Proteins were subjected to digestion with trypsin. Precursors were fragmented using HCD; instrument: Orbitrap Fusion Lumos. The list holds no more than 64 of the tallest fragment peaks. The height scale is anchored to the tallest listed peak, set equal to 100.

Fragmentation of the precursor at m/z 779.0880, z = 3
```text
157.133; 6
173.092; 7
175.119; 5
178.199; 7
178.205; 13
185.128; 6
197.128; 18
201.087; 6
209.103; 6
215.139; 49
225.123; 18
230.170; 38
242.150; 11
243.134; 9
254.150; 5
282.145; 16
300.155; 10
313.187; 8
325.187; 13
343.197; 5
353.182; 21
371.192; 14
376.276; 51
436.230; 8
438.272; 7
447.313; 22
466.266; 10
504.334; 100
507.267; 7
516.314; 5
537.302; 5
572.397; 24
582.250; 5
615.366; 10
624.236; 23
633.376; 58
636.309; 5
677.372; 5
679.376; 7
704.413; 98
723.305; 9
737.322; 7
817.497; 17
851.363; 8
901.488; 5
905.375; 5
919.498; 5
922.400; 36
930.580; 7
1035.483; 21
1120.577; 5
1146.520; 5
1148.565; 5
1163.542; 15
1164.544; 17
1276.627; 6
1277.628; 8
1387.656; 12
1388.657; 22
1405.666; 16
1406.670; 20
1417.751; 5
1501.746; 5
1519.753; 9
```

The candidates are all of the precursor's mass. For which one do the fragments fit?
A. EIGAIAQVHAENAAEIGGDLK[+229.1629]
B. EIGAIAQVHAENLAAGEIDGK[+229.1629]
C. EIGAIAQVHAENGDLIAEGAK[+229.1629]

Choose C, EIGAIAQVHAENGDLIAEGAK[+229.1629]. Number of matched b and y ions: 5 for A, 6 for B and 12 for C.

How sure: 0.99
Assigned peaks:
  376.28 y(1)
  447.31 y(2)
  504.33 y(3)
  633.38 y(4)
  704.41 y(5)
  817.50 y(6)
  930.58 y(7)
  243.13 b(2)
  300.16 b(3)
  371.19 b(4)
  919.50 b(9)
  1405.67 b(14)
  615.37 y(4)-H2O
  225.12 b(2)-H2O
  282.15 b(3)-H2O
  353.18 b(4)-H2O
  466.27 b(5)-H2O
  537.30 b(6)-H2O
  901.49 b(9)-H2O
  1387.66 b(14)-H2O
  215.14 a(2)
  343.20 a(4)
  157.13 AI-CO internal
  173.09 AE-CO internal
  185.13 AI internal
  201.09 AE internal
  209.10 HA internal
  242.15 IGA internal
  313.19 IAQ internal
  436.23 AQVH internal
  230.17 tag ion
  1406.67 b(14) isotope